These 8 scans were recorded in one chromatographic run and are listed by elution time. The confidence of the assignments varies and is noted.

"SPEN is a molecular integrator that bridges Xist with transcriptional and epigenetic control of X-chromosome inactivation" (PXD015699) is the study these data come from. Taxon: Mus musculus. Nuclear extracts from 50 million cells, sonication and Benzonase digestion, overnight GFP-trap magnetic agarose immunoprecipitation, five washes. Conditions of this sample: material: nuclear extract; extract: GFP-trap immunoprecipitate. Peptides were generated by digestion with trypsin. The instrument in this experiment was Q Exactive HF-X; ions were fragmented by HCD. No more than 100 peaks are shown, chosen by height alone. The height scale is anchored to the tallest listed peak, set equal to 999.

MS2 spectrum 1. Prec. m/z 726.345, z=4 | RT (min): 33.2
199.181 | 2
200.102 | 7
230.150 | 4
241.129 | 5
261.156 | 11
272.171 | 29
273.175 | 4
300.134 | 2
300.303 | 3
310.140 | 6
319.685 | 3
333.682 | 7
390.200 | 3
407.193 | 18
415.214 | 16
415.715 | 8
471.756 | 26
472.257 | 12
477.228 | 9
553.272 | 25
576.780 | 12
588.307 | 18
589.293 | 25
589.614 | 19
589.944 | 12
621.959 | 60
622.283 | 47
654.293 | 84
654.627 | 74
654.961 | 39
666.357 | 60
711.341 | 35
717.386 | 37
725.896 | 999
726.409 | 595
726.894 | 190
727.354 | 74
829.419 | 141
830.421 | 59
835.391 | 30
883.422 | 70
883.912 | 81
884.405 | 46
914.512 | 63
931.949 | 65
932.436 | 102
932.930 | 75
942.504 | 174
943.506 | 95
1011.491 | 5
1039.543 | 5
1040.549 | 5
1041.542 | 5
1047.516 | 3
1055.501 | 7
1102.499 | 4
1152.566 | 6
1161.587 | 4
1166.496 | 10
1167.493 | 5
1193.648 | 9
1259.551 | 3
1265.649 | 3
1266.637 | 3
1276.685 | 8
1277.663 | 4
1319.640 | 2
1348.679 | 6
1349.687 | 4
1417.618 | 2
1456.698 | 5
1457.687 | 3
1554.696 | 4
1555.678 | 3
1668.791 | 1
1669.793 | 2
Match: RPPSDLYLPPPDHGTPARGS(ph)PHSEGGK
How sure: moderate, 80%
Runners-up: RPPSDLYLPPPDHGT(ph)PARGSPHSEGGK - very weak, 5%
Localization is not certain.
Protein: Nuclear receptor corepressor 2 (Ncor2, Q9WU42)
Residues: 2133-2159
Taxon: Mus musculus
Measured neutral mass: 2901.351 Da
Labelled peaks (first sequence): 261.156 = y3, 390.200 = y4, 477.228 = y5, 711.341 = y7, 1259.551 = y12, 1417.618 = y14, 654.293 = y19+++, 553.272 = b5, 666.357 = b6, 333.682 = b6++, 829.419 = b7, 415.214 = b7++, 942.504 = b8, 471.756 = b8++, 1348.679 = b12, 1319.640 = y14-H3PO4, 1456.698 = y15-H3PO4, 1668.791 = y17-H3PO4, 883.422 = y18-H3PO4++, 931.949 = y19-H3PO4++, 914.512 = a8, 310.140 = internal PPD, 407.193 = internal PPPD, 415.715 = b7++ iso1, 472.257 = b8++ iso1, 654.627 = y19+++ iso1, 654.961 = y19+++ iso2, 830.421 = b7 iso1, 943.506 = b8 iso1, 1349.687 = b12 iso1, 1669.793 = y17-H3PO4 iso1

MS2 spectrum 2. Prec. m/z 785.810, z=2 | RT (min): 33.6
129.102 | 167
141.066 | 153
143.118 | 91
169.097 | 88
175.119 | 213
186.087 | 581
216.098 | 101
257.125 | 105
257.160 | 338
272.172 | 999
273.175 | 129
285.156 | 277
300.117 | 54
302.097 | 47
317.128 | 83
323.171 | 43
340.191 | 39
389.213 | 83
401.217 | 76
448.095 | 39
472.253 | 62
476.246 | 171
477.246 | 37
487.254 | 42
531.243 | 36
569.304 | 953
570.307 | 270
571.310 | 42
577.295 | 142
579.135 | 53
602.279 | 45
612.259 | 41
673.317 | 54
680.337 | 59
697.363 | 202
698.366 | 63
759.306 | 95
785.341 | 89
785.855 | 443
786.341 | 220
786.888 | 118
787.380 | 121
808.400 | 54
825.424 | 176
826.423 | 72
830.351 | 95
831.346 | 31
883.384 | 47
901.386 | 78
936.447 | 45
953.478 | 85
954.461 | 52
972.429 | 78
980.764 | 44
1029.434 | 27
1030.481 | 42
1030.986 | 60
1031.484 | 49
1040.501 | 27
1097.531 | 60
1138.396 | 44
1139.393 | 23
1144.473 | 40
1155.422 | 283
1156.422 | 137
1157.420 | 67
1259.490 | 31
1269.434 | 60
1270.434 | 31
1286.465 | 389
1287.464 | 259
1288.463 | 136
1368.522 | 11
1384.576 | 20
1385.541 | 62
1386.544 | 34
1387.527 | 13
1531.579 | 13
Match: GGAVMCE(-h2o)NCM(ox)TSNQK
How sure: very weak, 35%
Measured neutral mass: 1569.605 Da
Labelled peaks: 389.213 = y3, 476.246 = y4, 577.295 = y5, 1155.422 = y10, 1286.465 = y11, 1385.541 = y12, 186.087 = b3, 285.156 = b4, 129.102 = y1-H2O, 257.160 = y2-H2O, 1138.396 = y10-NH3, 1269.434 = y11-NH3, 477.246 = y4 iso1, 1139.393 = y10-NH3 iso1, 1156.422 = y10 iso1, 1157.420 = y10 iso2, 1270.434 = y11-NH3 iso1, 1287.464 = y11 iso1, 1288.463 = y11 iso2, 1386.544 = y12 iso1

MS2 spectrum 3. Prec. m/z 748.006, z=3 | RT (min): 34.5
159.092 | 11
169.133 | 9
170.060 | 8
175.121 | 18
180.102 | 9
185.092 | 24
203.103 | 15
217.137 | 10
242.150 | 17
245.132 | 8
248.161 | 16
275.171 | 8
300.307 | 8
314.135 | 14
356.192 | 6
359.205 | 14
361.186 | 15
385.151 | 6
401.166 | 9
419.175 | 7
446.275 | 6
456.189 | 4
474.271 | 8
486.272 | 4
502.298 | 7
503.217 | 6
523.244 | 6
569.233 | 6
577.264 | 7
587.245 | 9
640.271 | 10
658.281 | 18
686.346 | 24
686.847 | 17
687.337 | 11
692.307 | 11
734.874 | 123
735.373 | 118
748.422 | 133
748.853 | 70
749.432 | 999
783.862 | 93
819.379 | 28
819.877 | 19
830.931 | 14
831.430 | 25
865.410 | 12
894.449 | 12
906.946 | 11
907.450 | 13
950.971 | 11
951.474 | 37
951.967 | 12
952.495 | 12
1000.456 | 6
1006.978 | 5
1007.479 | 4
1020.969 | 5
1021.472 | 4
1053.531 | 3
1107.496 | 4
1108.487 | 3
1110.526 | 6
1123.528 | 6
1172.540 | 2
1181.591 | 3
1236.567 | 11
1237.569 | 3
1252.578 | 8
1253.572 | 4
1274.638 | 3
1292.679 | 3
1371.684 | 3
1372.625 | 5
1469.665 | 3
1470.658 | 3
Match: TTESWAPPPENVNHRS(ph)PSR
How sure: strong, 85%
PTMs: phosphorylation on S16
Protein: Ribonuclease 3 (Drosha, Q5HZJ0)
Residues: 339-357
Taxon: Mus musculus
Measured neutral mass: 2240.996 Da
Labelled peaks: 175.121 = y1, 359.205 = y3, 1372.625 = y11, 1469.665 = y12, 783.862 = y13++, 819.379 = y14++, 203.103 = b2, 419.175 = b4, 1274.638 = y11-H3PO4, 1371.684 = y12-H3PO4, 686.346 = y12-H3PO4++, 734.874 = y13-H3PO4++, 906.946 = y16-H3PO4++, 185.092 = b2-H2O, 314.135 = b3-H2O, 401.166 = b4-H2O, 587.245 = b5-H2O, 658.281 = b6-H2O, 159.092 = imm. W, 686.847 = y12-H3PO4++ iso1, 735.373 = y13-H3PO4++ iso1, 819.877 = y14++ iso1, 907.450 = y16-H3PO4++ iso1, 1470.658 = y12 iso1

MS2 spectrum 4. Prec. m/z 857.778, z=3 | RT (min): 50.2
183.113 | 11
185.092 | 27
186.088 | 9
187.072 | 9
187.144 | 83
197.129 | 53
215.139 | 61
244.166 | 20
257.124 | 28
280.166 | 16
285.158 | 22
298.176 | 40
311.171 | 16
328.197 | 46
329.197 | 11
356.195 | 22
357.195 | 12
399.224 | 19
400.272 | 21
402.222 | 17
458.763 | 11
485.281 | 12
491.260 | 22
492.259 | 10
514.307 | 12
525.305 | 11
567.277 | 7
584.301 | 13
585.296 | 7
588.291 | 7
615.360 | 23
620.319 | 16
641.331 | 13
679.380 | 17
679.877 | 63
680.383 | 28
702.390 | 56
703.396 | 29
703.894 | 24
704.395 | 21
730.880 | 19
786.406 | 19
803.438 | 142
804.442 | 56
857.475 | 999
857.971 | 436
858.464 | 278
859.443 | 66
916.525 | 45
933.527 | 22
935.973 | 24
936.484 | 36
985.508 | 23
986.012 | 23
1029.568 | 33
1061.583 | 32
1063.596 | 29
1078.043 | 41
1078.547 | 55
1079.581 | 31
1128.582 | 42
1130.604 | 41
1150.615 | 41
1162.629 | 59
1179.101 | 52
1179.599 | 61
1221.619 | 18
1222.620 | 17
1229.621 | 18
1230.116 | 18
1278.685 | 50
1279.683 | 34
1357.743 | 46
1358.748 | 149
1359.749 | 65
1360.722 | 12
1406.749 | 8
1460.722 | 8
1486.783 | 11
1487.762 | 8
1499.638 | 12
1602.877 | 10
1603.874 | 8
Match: LTTTGQVTS(ph)PVKGASFITSTNPRK
How sure: strong, 85%
Runners-up: LTTTGQVT(ph)SPVKGASFITSTNPRK - very weak, 10%
Localization is not certain.
PTMs: phosphorylation on S9
Protein: DNA ligase 3 (Lig3, P97386)
Residues: 203-226
Taxon: Mus musculus
Measured neutral mass: 2570.312 Da
Labelled peaks (first sequence): 400.272 = y3, 514.307 = y4, 615.360 = y5, 702.390 = y6, 803.438 = y7, 402.222 = y7++, 916.525 = y8, 458.763 = y8++, 1063.596 = y9, 1150.615 = y10, 1278.685 = y12, 1406.749 = y13, 1602.877 = y15, 935.973 = y17++, 985.508 = y18++, 1078.043 = y20++, 1128.582 = y21++, 1179.101 = y22++, 1229.621 = y23++, 215.139 = b2, 786.406 = y7-NH3, 1079.581 = y21-H3PO4++, 197.129 = b2-H2O, 298.176 = b3-H2O, 399.224 = b4-H2O, 584.301 = b6-H2O, 585.296 = b6-NH3, 187.144 = a2, 186.088 = internal GQ, 285.158 = internal GQV, 703.396 = y6 iso1, 704.395 = y6 iso2, 804.442 = y7 iso1, 986.012 = y18++ iso1, 1078.547 = y20++ iso1, 1179.599 = y22++ iso1, 1230.116 = y23++ iso1, 1279.683 = y12 iso1, 1603.874 = y15 iso1

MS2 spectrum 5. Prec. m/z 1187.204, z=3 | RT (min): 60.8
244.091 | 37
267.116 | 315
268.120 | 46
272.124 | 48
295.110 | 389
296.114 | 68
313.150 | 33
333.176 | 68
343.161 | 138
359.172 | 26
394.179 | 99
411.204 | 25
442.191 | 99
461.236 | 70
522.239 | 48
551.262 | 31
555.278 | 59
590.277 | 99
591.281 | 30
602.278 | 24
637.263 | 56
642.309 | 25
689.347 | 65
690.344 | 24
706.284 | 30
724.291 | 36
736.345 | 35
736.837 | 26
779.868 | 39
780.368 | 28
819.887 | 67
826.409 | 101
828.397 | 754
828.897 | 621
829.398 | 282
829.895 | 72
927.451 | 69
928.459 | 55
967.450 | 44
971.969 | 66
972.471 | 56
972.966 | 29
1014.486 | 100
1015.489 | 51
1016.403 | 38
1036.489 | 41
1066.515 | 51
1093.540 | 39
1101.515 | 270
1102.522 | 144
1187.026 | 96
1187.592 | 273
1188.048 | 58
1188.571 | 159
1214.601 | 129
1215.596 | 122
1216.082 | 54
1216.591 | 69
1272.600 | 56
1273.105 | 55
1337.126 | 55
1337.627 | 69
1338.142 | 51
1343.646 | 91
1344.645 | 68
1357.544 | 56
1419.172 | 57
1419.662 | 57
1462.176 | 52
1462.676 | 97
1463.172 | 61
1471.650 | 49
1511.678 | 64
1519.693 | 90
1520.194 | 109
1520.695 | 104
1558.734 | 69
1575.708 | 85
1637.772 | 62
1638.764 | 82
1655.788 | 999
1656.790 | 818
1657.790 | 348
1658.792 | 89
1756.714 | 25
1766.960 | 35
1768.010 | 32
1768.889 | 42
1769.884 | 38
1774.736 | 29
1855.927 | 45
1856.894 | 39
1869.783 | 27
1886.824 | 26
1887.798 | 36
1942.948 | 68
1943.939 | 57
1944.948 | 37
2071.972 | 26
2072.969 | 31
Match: YMVQDSYENSGTLESSIPSQE(me)VSSTHVEQGEK
How sure: weak, 40%
Measured neutral mass: 3558.590 Da
Labelled peaks: 333.176 = y3, 461.236 = y4, 590.277 = y5, 689.347 = y6, 826.409 = y7, 927.451 = y8, 1014.486 = y9, 1101.515 = y10, 551.262 = y10++, 1343.646 = y12, 736.345 = y13++, 1558.734 = y14, 779.868 = y14++, 1655.788 = y15, 828.397 = y15++, 1768.889 = y16, 1942.948 = y18, 971.969 = y18++, 2071.972 = y19, 1036.489 = y19++, 1272.600 = y24++, 1337.126 = y25++, 1462.176 = y27++, 1519.693 = y28++, 295.110 = b2, 394.179 = b3, 522.239 = b4, 637.263 = b5, 724.291 = b6, 1016.403 = b8, 1637.772 = y15-H2O, 1638.764 = y15-NH3, 819.887 = y15-NH3++, 706.284 = b6-H2O, 1357.544 = b12-H2O, 1886.824 = b17-H2O, 1887.798 = b17-NH3, 267.116 = a2, 244.091 = internal QD, 272.124 = internal QE(me), 313.150 = internal PSQ, 343.161 = internal VQD, 359.172 = internal MVQ, 555.278 = internal PSQE(me)V, 642.309 = internal PSQE(me)VS, 268.120 = a2 iso1, 296.114 = b2 iso1, 591.281 = y5 iso1, 690.344 = y6 iso1, 780.368 = y14++ iso1, 828.897 = y15++ iso1, 829.398 = y15++ iso2, 829.895 = y15++ iso3, 928.459 = y8 iso1, 972.471 = y18++ iso1, 972.966 = y18++ iso2, 1015.489 = y9 iso1, 1102.522 = y10 iso1, 1273.105 = y24++ iso1, 1337.627 = y25++ iso1, 1344.645 = y12 iso1, 1462.676 = y27++ iso1, 1463.172 = y27++ iso2, 1520.194 = y28++ iso1, 1520.695 = y28++ iso2, 1656.790 = y15 iso1, 1657.790 = y15 iso2, 1658.792 = y15 iso3, 1769.884 = y16 iso1, 1943.939 = y18 iso1, 1944.948 = y18 iso2, 2072.969 = y19 iso1

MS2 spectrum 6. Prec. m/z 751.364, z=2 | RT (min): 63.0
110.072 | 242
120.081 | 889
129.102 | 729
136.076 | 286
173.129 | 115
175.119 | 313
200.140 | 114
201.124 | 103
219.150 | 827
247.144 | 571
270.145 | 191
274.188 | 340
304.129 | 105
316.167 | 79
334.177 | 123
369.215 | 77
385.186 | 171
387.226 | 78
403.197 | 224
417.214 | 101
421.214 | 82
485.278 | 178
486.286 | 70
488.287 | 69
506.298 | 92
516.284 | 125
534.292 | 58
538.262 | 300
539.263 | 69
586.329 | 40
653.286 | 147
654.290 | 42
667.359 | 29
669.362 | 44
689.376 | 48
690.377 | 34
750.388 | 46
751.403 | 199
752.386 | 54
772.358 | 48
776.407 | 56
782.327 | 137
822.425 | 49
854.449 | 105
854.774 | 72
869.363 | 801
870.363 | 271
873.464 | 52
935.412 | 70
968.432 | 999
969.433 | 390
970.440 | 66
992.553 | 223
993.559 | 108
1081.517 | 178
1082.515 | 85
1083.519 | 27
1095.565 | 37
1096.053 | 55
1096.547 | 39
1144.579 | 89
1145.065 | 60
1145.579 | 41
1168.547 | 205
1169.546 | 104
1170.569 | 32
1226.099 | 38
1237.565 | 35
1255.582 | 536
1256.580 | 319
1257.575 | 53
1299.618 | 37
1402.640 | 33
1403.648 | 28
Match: VFSSIVSEDFSER
How sure: moderate, 75%
Measured neutral mass: 1500.713 Da
Labelled peaks: 175.119 = y1, 538.262 = y4, 653.286 = y5, 782.327 = y6, 869.363 = y7, 968.432 = y8, 1081.517 = y9, 1168.547 = y10, 1255.582 = y11, 1402.640 = y12, 247.144 = b2, 334.177 = b3, 534.292 = b5, 1237.565 = y11-H2O, 316.167 = b3-H2O, 403.197 = b4-H2O, 516.284 = b5-H2O, 219.150 = a2, 506.298 = a5, 173.129 = internal SI-CO, 201.124 = internal SI, 387.226 = internal SSIV, 120.081 = imm. F, 539.263 = y4 iso1, 654.290 = y5 iso1, 870.363 = y7 iso1, 969.433 = y8 iso1, 970.440 = y8 iso2, 1082.515 = y9 iso1, 1083.519 = y9 iso2, 1169.546 = y10 iso1, 1256.580 = y11 iso1, 1257.575 = y11 iso2, 1403.648 = y12 iso1

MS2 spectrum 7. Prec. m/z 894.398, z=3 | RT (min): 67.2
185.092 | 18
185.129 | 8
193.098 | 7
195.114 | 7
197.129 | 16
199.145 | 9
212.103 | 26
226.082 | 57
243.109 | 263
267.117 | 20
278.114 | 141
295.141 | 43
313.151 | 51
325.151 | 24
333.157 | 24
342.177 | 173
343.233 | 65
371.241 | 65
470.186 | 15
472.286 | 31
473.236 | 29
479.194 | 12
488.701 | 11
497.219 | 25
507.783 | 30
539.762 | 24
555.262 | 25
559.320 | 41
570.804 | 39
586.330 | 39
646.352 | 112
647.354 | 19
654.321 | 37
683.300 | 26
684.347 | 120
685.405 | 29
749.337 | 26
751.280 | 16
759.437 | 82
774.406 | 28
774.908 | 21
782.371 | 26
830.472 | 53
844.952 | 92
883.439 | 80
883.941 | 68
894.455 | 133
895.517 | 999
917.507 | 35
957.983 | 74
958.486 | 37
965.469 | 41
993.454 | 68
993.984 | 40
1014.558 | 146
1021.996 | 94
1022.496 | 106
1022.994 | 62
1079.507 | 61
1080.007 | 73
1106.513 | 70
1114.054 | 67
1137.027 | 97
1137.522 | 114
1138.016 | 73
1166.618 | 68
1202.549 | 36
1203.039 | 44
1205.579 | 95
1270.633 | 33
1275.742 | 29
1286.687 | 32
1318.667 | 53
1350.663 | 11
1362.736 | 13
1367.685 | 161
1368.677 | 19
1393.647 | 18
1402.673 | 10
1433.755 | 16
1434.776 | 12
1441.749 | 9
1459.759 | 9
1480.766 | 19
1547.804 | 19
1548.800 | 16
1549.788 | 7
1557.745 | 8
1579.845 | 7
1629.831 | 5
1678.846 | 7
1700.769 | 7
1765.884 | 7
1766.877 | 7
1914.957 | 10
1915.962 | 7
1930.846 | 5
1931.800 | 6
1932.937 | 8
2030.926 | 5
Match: GGYMDDGGYSMNFNMSSSR(me)GPLPVK
How sure: very weak, 30%
Measured neutral mass: 2680.172 Da
Labelled peaks: 343.233 = y3, 1286.687 = y12, 1433.755 = y13, 1547.804 = y14, 774.406 = y14++, 1678.846 = y15, 1765.884 = y16, 883.439 = y16++, 1021.996 = y19++, 1079.507 = y20++, 1137.027 = y21++, 1202.549 = y22++, 278.114 = b3, 774.908 = y14++ iso1, 883.941 = y16++ iso1, 1022.496 = y19++ iso1, 1022.994 = y19++ iso2, 1080.007 = y20++ iso1, 1137.522 = y21++ iso1, 1138.016 = y21++ iso2, 1548.800 = y14 iso1, 1766.877 = y16 iso1

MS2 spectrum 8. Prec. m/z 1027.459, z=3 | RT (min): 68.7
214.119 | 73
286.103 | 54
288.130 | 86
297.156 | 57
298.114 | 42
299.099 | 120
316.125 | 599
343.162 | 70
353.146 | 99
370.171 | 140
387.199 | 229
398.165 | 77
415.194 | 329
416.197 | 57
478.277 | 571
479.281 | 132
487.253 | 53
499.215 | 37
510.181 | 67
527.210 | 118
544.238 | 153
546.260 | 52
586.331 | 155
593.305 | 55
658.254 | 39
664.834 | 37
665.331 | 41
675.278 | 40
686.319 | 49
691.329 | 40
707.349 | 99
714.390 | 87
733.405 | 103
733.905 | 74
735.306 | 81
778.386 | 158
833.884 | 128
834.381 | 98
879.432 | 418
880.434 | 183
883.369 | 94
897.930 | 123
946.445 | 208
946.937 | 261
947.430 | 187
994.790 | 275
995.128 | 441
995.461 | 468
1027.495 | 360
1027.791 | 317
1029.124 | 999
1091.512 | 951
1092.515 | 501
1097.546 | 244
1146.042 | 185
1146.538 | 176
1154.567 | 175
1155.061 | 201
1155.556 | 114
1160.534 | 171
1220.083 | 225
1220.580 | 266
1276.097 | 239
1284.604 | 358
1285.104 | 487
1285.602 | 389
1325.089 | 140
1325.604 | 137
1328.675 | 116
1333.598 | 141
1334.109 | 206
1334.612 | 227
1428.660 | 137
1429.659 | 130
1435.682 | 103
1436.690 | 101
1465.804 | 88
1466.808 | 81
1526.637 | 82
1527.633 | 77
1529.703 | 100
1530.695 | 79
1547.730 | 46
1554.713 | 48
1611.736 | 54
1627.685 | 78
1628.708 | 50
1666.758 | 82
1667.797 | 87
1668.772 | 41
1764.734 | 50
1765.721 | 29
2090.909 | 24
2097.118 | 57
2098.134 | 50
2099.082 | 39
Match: SNNVEMDWVLKHTGPNS(ph)PDTANDGFVR
How sure: very strong, 99%
PTMs: phosphorylation on S17
Protein: Heterogeneous nuclear ribonucleoprotein H (Hnrnph1, O35737)
Residues: 88-114
Taxon: Mus musculus
Measured neutral mass: 3079.355 Da
Labelled peaks: 478.277 = y4, 593.305 = y5, 297.156 = y5++, 707.349 = y6, 778.386 = y7, 879.432 = y8, 1091.512 = y10, 546.260 = y10++, 735.306 = y13++, 1526.637 = y14, 1627.685 = y15, 1764.734 = y16, 1146.042 = y20++, 1333.598 = y23++, 316.125 = b3, 415.194 = b4, 544.238 = b5, 675.278 = b6, 1160.534 = y11-H3PO4, 686.319 = y13-H3PO4++, 1428.660 = y14-H3PO4, 1529.703 = y15-H3PO4, 1666.758 = y16-H3PO4, 833.884 = y16-H3PO4++, 897.930 = y17-H3PO4++, 1154.567 = y21-H3PO4++, 1220.083 = y22-H3PO4++, 1284.604 = y23-H3PO4++, 298.114 = b3-H2O, 299.099 = b3-NH3, 398.165 = b4-NH3, 527.210 = b5-NH3, 658.254 = b6-NH3, 1435.682 = b12-H2O, 946.445 = b17-H3PO4++, 288.130 = a3, 387.199 = a4, 994.790 = prec-H3PO4+++, 214.119 = internal NV, 343.162 = internal NVE, 370.171 = internal TGPN, 499.215 = internal PDTAN, 416.197 = b4 iso1, 479.281 = y4 iso1, 834.381 = y16-H3PO4++ iso1, 880.434 = y8 iso1, 995.128 = prec-H3PO4+++ iso1, 995.461 = prec-H3PO4+++ iso2, 1092.515 = y10 iso1, 1146.538 = y20++ iso1, 1155.061 = y21-H3PO4++ iso1, 1155.556 = y21-H3PO4++ iso2, 1220.580 = y22-H3PO4++ iso1, 1285.104 = y23-H3PO4++ iso1, 1285.602 = y23-H3PO4++ iso2, 1334.109 = y23++ iso1, 1334.612 = y23++ iso2, 1429.659 = y14-H3PO4 iso1, 1436.690 = b12-H2O iso1, 1527.633 = y14 iso1, 1530.695 = y15-H3PO4 iso1